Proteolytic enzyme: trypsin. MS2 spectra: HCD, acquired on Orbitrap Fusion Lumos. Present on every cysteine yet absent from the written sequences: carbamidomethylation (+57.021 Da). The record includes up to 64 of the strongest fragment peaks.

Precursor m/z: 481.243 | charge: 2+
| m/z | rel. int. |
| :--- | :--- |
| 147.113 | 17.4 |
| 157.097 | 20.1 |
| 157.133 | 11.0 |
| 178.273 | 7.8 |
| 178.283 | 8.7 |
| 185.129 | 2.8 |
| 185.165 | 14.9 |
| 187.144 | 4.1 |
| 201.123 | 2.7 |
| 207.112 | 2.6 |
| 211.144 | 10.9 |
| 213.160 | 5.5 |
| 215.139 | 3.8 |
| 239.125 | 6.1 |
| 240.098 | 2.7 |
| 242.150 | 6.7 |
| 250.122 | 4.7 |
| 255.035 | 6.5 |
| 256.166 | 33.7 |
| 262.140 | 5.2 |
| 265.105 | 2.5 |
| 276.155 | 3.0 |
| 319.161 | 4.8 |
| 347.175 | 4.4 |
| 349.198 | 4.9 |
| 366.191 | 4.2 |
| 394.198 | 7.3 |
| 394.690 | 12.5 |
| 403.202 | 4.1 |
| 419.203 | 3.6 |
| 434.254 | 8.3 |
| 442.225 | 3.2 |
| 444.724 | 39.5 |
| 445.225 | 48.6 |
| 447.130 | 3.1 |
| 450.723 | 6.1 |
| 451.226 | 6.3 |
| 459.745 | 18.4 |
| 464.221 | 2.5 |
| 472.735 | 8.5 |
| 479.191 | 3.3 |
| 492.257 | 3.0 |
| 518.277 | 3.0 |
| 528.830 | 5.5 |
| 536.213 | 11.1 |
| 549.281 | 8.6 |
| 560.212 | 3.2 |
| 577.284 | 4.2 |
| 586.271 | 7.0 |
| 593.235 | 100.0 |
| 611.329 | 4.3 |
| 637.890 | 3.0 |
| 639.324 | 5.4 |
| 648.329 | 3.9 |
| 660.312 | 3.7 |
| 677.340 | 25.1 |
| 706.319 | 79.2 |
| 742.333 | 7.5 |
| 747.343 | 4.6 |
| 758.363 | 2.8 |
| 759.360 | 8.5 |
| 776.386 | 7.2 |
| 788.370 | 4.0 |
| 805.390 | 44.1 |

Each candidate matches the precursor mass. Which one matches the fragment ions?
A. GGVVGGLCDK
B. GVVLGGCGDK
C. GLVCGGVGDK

Option B: GVVLGGCGDK.

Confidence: 99%
Labelled peaks: 147.113 (y1) | 157.097 (b2) | 185.165 (internal-VL-CO) | 213.160 (internal-VL) | 256.166 (b3) | 262.140 (y2) | 319.161 (y3) | 403.202 (y8²⁺) | 479.191 (y4) | 536.213 (y5) | 593.235 (y6) | 706.319 (y7) | 805.390 (y8)